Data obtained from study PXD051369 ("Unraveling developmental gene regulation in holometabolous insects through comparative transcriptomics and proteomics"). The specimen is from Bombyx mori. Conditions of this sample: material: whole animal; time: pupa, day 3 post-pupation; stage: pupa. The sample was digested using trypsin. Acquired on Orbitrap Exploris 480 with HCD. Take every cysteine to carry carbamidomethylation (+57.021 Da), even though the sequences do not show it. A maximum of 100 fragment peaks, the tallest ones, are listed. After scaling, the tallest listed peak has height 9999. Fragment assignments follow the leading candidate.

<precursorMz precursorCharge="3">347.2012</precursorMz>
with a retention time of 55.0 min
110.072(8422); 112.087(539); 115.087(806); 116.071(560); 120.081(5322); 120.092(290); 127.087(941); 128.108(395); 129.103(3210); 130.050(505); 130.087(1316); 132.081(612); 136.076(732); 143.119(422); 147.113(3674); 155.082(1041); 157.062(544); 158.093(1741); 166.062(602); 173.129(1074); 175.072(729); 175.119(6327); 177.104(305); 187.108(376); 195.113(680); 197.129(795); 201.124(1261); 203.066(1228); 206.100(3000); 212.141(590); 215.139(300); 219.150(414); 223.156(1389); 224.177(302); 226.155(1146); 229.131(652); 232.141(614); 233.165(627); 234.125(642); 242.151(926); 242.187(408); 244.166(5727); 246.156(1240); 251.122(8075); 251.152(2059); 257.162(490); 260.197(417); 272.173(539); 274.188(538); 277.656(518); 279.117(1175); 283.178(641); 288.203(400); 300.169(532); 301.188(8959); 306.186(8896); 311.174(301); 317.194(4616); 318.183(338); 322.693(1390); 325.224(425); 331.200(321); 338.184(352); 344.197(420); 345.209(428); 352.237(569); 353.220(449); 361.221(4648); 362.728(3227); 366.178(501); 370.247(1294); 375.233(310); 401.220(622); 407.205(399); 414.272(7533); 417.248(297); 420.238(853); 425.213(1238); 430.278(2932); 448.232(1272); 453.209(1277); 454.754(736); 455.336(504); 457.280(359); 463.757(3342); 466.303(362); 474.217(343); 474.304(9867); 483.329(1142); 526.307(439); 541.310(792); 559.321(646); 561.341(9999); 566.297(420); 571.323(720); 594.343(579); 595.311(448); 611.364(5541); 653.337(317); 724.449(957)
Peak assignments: imm H (110.072); imm R-NH3 (112.087); y1-NH3 (158.093); a2 (173.129); y1 (175.119); b2 (201.124); y2-NH3 (257.162); y2 (274.188); y5++ (306.186); internal HLS (338.184); y3-NH3 (344.197); y3 (361.221); y6++ (362.728); internal DLH (366.178); y7++ (420.238); internal SDLH (453.209); y8-H2O++ (454.754); y4-NH3 (457.280); y8++ (463.757); y4 (474.304); b5 (566.297); y5-NH3 (594.343); y5 (611.364); y6 (724.449)
First choice: LSDLHLSVR (0.99)
Modified residues: none | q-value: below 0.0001 | Residues the ladder does not order: none
Probable second peptide in the scan: KLQLEIAAR, 3+, precursor 347.89. Ions: b2 (242.187); y2 (246.156); y3 (317.194); b3 (370.247); y4 (430.278); b4 (483.329); y5 (559.321)